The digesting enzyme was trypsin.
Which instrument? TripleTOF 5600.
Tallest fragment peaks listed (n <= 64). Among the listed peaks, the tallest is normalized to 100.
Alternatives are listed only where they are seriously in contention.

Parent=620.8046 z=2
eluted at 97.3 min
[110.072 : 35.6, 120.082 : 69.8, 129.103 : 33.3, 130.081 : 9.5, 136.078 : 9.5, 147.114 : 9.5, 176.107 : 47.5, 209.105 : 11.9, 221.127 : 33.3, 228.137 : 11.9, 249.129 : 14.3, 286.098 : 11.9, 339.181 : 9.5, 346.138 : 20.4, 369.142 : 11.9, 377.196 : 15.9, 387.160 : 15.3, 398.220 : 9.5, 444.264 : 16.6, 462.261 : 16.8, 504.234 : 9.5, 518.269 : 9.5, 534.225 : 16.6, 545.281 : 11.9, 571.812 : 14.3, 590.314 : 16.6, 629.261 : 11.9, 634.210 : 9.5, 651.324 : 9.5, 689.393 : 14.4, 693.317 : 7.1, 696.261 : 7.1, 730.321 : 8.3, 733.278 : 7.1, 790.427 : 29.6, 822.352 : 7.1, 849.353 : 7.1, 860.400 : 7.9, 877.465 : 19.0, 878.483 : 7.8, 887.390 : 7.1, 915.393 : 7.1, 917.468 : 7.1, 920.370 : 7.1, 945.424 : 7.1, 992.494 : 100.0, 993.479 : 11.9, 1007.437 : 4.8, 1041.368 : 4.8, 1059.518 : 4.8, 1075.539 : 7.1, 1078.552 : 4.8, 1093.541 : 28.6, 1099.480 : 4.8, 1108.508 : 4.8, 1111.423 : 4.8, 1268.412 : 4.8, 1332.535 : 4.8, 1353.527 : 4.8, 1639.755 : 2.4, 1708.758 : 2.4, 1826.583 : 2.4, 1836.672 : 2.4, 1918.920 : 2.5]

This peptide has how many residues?
Length: 11 residues.

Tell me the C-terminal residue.
Lysine (K)

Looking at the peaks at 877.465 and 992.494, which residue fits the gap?
The separation is 115.029, consistent with aspartate (D) at residue mass 115.027.

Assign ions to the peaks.
y9 at 992.494; immonium F at 120.082; y1-H2O at 129.103; a2 at 221.127; y7 at 790.427; y10 at 1093.541; b3-H2O at 346.138; y8 at 877.465; y4 at 462.261; b5-H2O at 534.225; y5 at 590.314; y6 at 689.393; internal VQ at 228.137; y1 at 147.114; b8-NH3 at 849.353; y10-H2O at 1075.539

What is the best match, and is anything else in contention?
- FTDSTVQSDIK (prob. 99%)

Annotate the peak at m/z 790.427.
Assignment for m/z 790.427: y7, i.e. the last 7 residues (TVQSDIK), charge 1+.